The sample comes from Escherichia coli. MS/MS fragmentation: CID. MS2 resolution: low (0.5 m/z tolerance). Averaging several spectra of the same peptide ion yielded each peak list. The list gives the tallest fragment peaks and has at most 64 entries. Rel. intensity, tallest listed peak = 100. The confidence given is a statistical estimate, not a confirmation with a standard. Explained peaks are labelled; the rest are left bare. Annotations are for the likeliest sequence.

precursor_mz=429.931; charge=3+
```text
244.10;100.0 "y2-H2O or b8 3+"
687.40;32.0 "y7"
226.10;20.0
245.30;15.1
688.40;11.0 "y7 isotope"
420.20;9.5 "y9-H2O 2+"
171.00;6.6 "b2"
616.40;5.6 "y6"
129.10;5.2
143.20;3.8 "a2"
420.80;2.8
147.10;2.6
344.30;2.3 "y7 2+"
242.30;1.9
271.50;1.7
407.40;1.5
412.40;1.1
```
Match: GLLFLGAGAIISR (prob. 75%)